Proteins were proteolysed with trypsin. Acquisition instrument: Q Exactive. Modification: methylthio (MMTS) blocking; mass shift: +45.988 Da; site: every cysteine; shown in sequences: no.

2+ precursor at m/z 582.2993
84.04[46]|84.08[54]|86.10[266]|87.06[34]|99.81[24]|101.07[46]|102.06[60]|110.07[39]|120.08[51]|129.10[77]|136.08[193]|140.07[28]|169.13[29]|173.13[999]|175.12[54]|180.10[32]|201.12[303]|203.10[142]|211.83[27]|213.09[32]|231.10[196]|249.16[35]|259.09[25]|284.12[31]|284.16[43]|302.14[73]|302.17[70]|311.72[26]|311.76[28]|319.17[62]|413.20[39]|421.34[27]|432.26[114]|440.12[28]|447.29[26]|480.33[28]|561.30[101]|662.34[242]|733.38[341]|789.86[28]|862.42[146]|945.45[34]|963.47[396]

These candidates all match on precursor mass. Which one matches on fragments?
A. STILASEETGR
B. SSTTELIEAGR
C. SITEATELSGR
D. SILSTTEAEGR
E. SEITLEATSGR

(C)
Series b and y, matched ions: 3 for A, 1 for B, 10 for C, 3 for D and 3 for E.

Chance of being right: 0.99
Peak assignments: 173.13 a2, 963.47 y9, 733.38 y7, 201.12 b2, 86.10 immonium L/I, 662.34 y6, 231.10 int TE, 862.42 y8, 203.10 int TE-CO, 432.26 y4, 561.30 y5, 302.14 int TEA, 302.17 b3, 319.17 y3, 102.06 immonium E, 175.12 y1, 84.04 immonium E-H2O, 284.16 b3-H2O, 413.20 b4-H2O, 945.45 y9-H2O, 213.09 int TE-H2O, 284.12 int TEA-H2O